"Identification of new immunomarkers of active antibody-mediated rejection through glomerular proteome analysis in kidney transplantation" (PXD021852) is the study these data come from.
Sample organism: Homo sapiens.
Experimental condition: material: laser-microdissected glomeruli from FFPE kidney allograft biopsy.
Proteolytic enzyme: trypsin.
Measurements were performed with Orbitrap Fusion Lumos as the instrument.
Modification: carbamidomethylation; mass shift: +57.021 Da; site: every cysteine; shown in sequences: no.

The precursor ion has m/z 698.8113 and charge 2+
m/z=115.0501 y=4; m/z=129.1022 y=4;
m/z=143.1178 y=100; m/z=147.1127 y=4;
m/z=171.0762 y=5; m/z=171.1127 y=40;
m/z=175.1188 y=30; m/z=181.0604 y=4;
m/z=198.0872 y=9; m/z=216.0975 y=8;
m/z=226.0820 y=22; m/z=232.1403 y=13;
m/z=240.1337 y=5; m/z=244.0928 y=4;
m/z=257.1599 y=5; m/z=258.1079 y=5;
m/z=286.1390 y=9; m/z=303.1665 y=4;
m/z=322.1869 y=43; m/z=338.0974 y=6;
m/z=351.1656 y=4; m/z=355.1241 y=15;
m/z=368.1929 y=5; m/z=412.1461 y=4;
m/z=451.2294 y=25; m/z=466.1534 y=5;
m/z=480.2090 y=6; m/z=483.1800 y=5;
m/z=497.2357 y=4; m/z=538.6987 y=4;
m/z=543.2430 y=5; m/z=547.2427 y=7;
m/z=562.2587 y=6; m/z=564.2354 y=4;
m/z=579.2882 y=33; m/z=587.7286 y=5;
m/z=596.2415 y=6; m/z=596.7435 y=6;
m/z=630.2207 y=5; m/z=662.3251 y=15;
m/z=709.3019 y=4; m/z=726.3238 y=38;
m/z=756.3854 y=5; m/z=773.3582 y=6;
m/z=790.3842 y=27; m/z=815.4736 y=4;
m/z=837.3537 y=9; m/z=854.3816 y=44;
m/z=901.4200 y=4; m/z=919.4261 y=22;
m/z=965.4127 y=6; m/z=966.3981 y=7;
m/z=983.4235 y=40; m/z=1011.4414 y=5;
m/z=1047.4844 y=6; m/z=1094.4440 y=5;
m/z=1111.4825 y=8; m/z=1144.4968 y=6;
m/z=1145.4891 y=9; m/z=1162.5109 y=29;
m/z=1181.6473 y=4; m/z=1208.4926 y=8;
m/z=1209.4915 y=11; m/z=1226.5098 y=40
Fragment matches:
m/z 175.12: y1 +R
m/z 322.19: y2 +F
m/z 451.23: y3 +E
m/z 579.29: y4 +Q
m/z 726.32: y5 +M(ox)
m/z 854.38: y6 +Q
m/z 983.42: y7 +E
m/z 1111.48: y8 +Q
m/z 1226.51: y9 +S(fo)
m/z 171.11: b2 +GI
m/z 286.14: b3 +S(fo)
m/z 543.24: b5 +QE
m/z 562.26: y4-NH3
m/z 662.33: y5-CH4SO
m/z 709.30: y5-NH3
m/z 790.38: y6-CH4SO
m/z 837.35: y6-NH3
m/z 919.43: y7-CH4SO
m/z 965.41: y7-H2O
m/z 966.40: y7-NH3
m/z 1047.48: y8-CH4SO
m/z 547.24: y8-H2O²⁺
m/z 1162.51: y9-CH4SO
m/z 1208.49: y9-H2O
m/z 1209.49: y9-NH3
m/z 1011.44: b9-CH4SO
m/z 143.12: a2
m/z 216.10: internal S(fo)Q-CO
m/z 226.08: internal S(fo)Q-H2O
m/z 244.09: internal S(fo)Q
m/z 258.11: internal QE
Proposed peptide: GIS(fo)QEQM(ox)QEFR, 90%
PTMs: formylation on S3 and oxidation on M7
Theoretical neutral mass: 1395.6089 Da
Error: -0.6 ppm
Explained intensity: 78%
Protein match: Alpha-actinin-4 (ACTN4, O43707)
Protein's organism: Homo sapiens